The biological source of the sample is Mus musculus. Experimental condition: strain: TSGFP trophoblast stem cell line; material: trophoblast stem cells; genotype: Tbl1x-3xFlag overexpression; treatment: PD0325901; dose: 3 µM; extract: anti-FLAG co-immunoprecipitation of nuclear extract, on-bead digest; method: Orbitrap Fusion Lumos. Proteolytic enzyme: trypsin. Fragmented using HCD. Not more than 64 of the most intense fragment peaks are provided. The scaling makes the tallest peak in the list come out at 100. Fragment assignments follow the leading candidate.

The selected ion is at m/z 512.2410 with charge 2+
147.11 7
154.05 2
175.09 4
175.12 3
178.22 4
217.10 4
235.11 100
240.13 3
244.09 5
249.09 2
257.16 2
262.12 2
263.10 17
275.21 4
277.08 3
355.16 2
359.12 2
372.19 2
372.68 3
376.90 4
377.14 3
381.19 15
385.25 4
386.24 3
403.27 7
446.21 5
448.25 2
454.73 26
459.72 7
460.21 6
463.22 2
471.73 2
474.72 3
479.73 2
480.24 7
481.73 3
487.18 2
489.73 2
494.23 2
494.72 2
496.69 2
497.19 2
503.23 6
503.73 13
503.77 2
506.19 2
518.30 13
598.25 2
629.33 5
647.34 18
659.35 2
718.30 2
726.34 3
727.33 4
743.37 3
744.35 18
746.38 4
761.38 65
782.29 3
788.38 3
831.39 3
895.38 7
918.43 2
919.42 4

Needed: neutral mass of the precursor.
1022.467 Da, from (m/z − 1.00728) × 2.

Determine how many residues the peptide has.
Residues: 8.

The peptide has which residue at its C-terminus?
Lysine, written K.

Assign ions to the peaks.
y1 +K = 147.11, y2 +K = 275.21, y3 +Q = 403.27, y4 +D = 518.30, y5 +E = 647.34, y6 +N = 761.38, y6 2+ = 381.19, y7 2+ +F = 454.73, b2 +DF = 263.10, b3 +N = 377.14, b4 +E = 506.19, y3-H2O = 385.25, y3-NH3 = 386.24, y5-H2O = 629.33, y6-H2O = 743.37, y6-NH3 = 744.35, y6-H2O 2+ = 372.19, y6-NH3 2+ = 372.68, y7-NH3 2+ = 446.21, a2 = 235.11, precursor-H2O 2+ = 503.23, precursor-NH3 2+ = 503.73, internal NE = 244.09, internal QK = 257.16, internal FN = 262.12, internal NED = 359.12, internal NEDQ = 487.18

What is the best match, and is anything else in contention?
DFNEDQKK
Confidence in the match: near certain

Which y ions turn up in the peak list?
y1, y2, y3, y4, y5, y6 and y7.